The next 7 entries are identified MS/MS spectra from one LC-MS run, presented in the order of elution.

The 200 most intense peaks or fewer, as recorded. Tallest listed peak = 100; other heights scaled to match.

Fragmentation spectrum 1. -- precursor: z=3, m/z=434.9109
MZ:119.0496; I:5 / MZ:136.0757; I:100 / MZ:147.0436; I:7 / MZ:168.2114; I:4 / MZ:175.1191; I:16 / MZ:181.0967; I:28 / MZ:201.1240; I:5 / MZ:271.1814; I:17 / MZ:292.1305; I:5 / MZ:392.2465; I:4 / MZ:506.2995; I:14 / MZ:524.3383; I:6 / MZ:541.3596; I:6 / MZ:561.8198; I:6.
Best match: YQEVIEPLRR
Estimated confidence: probable, 90%
Formula: C58H95N17O17; Monoisotopic mass: 1301.7092 Da
Peak identities: 136.0757 immonium Y, 271.1814 y4^2, 175.1191 y1, 506.2995 y8^2, 561.8198 y9-17^2, 541.3596 y4, 524.3383 y4-17, 292.1305 b2, 392.2465 y6^2

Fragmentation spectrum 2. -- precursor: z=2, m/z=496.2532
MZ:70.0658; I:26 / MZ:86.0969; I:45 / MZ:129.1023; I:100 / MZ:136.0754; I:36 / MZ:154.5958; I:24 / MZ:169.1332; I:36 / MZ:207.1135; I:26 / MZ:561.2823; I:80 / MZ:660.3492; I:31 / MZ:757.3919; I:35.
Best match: AYPVEWAR
Estimated confidence: probable, 90%
Formula: C47H66N12O12; Monoisotopic mass: 990.4923 Da
Peak identities: 561.2823 y4, 136.0754 immonium Y, 757.3919 y6, 660.3492 y5, 70.0658 immonium P, 207.1135 a2

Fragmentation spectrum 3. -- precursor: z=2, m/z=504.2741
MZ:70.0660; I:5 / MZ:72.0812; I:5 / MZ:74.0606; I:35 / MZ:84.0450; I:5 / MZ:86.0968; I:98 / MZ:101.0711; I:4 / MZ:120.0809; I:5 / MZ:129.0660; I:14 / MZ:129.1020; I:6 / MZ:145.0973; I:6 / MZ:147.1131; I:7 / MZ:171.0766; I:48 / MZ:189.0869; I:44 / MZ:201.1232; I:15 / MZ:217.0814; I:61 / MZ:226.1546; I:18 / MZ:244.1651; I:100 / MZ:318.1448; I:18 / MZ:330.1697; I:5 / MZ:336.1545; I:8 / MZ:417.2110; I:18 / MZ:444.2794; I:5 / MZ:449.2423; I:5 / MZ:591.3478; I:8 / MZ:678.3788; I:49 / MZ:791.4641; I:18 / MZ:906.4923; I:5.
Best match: TDISFTVPK
Estimated confidence: secure, 99%
Formula: C46H74N10O15; Monoisotopic mass: 1006.5335 Da
Peak identities: 244.1651 y2, 86.0968 immonium L/I, 217.0814 b2, 678.3788 y6, 189.0869 a2, 74.0606 a1, 791.4641 y7, 318.1448 SFT-18 internal, 226.1546 y2-18, 201.1232 IS internal, 591.3478 y5, 336.1545 SFT internal, 147.1131 y1, 129.1020 y1-18, 70.0660 immonium P, 72.0812 immonium V, 444.2794 y4, 906.4923 y8, 120.0809 immonium F, 330.1697 b3

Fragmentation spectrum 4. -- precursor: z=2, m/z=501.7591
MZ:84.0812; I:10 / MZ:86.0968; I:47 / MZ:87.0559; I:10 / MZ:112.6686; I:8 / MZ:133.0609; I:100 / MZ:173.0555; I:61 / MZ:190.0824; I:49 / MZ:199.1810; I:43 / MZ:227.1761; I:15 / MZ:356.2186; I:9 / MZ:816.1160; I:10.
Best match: LIELDSAAGN
Estimated confidence: probable, 90%
Formula: C42H71N11O17; Monoisotopic mass: 1001.5029 Da
Peak identities: 133.0609 y1, 173.0555 y2-17, 190.0824 y2, 86.0968 immonium L/I, 199.1810 a2, 227.1761 b2, 87.0559 immonium N, 356.2186 b3

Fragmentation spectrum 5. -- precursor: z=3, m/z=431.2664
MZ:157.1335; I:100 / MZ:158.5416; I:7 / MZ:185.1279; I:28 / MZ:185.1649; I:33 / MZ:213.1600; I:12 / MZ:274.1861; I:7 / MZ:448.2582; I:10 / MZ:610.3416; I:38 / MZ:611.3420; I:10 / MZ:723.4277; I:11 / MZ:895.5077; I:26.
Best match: AILVTAIHNARL
Estimated confidence: probable, 90%
Formula: C58H102N18O15; Monoisotopic mass: 1290.7772 Da
Peak identities: 157.1335 a2, 610.3416 y5, 185.1649 LV-28 internal, 185.1279 b2, 895.5077 y8, 213.1600 LV internal, 723.4277 y6, 611.3420 y5 M+1, 448.2582 y8^2

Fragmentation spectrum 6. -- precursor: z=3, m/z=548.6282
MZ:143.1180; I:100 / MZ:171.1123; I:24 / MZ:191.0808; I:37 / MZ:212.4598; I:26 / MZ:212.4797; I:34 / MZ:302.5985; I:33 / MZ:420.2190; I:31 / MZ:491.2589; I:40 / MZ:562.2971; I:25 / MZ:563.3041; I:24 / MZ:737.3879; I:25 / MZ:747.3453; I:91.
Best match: AVIERLEEAAAATGSR
Estimated confidence: probable, 90%
Formula: C68H118N22O25; Monoisotopic mass: 1642.8638 Da
Peak identities: 143.1180 a2, 491.2589 y5, 420.2190 y4, 737.3879 y14^2, 562.2971 y6, 171.1123 b2

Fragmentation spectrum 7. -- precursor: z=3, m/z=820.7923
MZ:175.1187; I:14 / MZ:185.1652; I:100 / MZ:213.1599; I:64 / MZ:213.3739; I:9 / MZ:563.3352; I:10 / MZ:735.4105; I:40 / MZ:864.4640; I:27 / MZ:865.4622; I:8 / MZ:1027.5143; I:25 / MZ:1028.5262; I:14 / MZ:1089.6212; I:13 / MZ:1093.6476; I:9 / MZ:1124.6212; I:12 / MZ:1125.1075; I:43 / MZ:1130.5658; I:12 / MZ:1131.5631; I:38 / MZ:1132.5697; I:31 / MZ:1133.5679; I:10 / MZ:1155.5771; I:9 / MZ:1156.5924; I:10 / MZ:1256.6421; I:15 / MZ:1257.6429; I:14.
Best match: LVAGPAVDRVILTGAYETAQLFR
Estimated confidence: probable, 90%
Formula: C112H182N30O32; Monoisotopic mass: 2459.3536 Da
Peak identities: 185.1652 a2, 213.1599 b2, 735.4105 y6, 864.4640 y7, 1027.5143 y8, 1256.6421 y11, 1257.6429 y11 M+1, 1028.5262 y8 M+1, 175.1187 y1, 1124.6212 y21^2, 563.3352 y4, 1155.5771 y10, 865.4622 y7 M+1

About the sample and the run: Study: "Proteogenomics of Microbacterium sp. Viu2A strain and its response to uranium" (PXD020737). Species: Microbacterium sp. Proteins separated briefly by SDS-PAGE, excised as polyacrylamide bands, trypsin-digested; peptides analysed by nanoLC-MS/MS on a Q Exactive HF with a 180-min gradient. Conditions of this sample: strain: Viu2A. Digestion protease: trypsin. Tandem mass spectra were obtained on Q Exactive HF.